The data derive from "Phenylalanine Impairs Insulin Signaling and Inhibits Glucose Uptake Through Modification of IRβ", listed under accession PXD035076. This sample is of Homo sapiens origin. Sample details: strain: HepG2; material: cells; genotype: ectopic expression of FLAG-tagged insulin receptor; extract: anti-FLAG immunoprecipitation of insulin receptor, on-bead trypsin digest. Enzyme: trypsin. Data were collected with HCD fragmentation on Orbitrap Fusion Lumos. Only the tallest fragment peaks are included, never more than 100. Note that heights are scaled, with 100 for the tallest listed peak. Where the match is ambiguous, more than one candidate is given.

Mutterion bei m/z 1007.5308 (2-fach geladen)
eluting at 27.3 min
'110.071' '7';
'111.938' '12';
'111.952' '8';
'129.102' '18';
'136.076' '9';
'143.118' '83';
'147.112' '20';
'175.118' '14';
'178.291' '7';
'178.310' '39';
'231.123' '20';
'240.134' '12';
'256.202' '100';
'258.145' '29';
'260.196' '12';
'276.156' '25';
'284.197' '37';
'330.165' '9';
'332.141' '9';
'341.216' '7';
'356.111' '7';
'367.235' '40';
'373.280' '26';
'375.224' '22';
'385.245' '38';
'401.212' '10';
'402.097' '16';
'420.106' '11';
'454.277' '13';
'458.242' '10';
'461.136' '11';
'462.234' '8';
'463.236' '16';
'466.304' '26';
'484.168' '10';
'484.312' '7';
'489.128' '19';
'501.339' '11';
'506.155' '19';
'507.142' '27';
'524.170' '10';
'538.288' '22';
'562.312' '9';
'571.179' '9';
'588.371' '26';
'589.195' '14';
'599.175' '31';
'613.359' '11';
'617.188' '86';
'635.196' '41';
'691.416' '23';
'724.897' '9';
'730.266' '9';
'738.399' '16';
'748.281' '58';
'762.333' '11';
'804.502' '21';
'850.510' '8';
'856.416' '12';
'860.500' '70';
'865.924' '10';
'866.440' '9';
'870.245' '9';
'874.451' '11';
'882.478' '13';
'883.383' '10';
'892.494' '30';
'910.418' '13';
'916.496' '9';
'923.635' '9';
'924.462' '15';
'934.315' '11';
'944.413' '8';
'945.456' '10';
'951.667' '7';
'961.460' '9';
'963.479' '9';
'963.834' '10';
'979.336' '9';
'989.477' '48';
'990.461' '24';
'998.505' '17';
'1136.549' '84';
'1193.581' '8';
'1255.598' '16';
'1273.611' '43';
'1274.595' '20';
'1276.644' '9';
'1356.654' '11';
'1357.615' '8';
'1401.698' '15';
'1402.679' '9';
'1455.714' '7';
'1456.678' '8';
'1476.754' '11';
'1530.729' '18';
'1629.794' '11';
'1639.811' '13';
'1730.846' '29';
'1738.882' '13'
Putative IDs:
1. [+57.0215]-IITVEKHPDADSLYVEK - 0.70
Precursor neutral mass: 2013.047 Da
Assigned peaks: 110.071 -> H immonium | 129.102 -> y(1)-H2O | 136.076 -> Y immonium | 143.118 -> a(1) | 147.112 -> y(1) | 256.202 -> a(2) | 258.145 -> y(2)-H2O | 276.156 -> y(2) | 284.197 -> b(2) | 330.165 -> int. TVE | 367.235 -> b(3)-H2O | 375.224 -> y(3) | 385.245 -> b(3) | 466.304 -> b(4)-H2O | 484.312 -> b(4) | 538.288 -> y(4) | 613.359 -> b(5) | 738.399 -> y(6) | 860.500 -> b(7)-H2O | 865.924 -> y(15) 2+ | 924.462 -> y(8) | 998.505 -> precursor-H2O 2+ | 1136.549 -> y(10) | 1255.598 -> y(11)-H2O | 1273.611 -> y(11) | 1276.644 -> b(11) | 1401.698 -> y(12) | 1476.754 -> b(13) | 1530.729 -> y(13) | 1629.794 -> y(14) | 1639.811 -> b(14) | 1730.846 -> y(15) | 1738.882 -> b(15)